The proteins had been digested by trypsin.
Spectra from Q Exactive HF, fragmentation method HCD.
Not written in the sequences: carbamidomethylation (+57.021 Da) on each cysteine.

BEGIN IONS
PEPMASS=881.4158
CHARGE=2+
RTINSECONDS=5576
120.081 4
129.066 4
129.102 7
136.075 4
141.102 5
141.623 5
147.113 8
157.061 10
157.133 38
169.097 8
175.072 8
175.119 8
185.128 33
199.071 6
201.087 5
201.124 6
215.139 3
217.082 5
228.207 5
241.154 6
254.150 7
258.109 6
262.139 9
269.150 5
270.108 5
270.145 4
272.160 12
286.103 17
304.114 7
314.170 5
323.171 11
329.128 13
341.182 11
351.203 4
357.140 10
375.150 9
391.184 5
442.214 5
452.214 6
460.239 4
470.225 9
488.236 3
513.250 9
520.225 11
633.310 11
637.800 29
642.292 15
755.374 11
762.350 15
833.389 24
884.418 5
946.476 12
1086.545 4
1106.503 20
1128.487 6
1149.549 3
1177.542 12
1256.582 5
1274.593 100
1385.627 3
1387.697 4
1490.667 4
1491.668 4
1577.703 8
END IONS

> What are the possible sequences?
1) ALSSEPACLAEIEEDK	99%

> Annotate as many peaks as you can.
  129.102 y1-H2O
  141.102 int(PA-CO)
  147.113 y1
  157.061 int(SS-H2O)
  157.133 a2
  169.097 int(PA)
  175.072 int(SS)
  185.128 b2
  199.071 int(SE-H2O)
  201.087 int(AE)
  201.124 int(LS)
  217.082 int(SE)
  254.150 b3-H2O
  262.139 y2
  272.160 b3
  286.103 int(SSE-H2O)
  304.114 int(SSE)
  314.170 int(LAE)
  329.128 int(PAC)
  341.182 b4-H2O
  391.184 y3
  442.214 int(PACL)
  460.239 a5
  470.225 b5-H2O
  488.236 b5
  513.250 int(PACLA)
  520.225 y4
  633.310 y5
  637.800 y11(2+)
  642.292 int(PACLAE)
  762.350 y6
  833.389 y7
  946.476 y8
  1106.503 y9
  1177.542 y10
  1256.582 y11-H2O
  1274.593 y11
  1385.627 y12-H2O
  1490.667 y13
  1491.668 y13 M+1
  1577.703 y14

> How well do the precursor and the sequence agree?
Theoretical m/z = 881.4142, thus error = +1.8 ppm.

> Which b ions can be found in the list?
b2, b3 and b5.